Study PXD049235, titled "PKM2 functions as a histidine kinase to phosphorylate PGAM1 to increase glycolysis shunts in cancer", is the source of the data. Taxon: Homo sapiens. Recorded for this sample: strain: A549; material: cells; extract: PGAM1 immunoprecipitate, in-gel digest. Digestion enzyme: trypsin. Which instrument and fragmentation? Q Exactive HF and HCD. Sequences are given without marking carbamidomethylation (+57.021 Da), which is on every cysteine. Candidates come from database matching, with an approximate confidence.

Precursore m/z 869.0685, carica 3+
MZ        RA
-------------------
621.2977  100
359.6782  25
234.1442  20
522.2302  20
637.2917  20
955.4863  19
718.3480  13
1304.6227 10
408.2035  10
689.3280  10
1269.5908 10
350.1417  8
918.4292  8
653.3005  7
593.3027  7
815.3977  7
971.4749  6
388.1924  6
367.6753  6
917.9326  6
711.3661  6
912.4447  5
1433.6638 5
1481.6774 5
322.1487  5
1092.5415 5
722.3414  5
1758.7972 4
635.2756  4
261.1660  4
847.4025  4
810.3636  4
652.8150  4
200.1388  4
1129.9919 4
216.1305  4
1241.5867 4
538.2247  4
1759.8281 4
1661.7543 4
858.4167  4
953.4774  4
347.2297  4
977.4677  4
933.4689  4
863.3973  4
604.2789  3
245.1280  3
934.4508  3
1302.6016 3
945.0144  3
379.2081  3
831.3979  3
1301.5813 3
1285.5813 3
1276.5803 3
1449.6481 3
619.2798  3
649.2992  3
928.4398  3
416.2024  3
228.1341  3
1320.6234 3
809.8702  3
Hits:
- RSYDVPPPPM[+31.9898]EPDHPFYSNISK (85%)
Modified residues: dioxidation on M10 | Calculated mass: 2604.1955 Da | Precursor mass error: -4.5 ppm | Share of listed intensity explained: 61% | Bond coverage: 12 of 21 | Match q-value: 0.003 | Measured neutral mass: 2604.184 Da | Stretches of unproven order: R1-D4, P9-M10, P12-D13, P15-F16, Y17-N19, S21-K22
Peaks accounted for: 200.1388 -> internal NI-CO, 216.1305 -> y2-H2O, 228.1341 -> internal NI, 234.1442 -> y2, 245.1280 -> internal PF, 347.2297 -> y3, 350.1417 -> internal PDH, 359.6782 -> b6²⁺, 379.2081 -> a3, 408.2035 -> b7²⁺, 522.2302 -> b4, 593.3027 -> a5, 621.2977 -> b5, 652.8150 -> y11²⁺, 711.3661 -> y6, 718.3480 -> b6, 815.3977 -> b7, 863.3973 -> precursor-NH3³⁺, 912.4447 -> b8, 955.4863 -> y8, 1092.5415 -> y9, 1129.9919 -> b19²⁺, 1301.5813 -> b11, 1304.6227 -> y11, 1433.6638 -> y12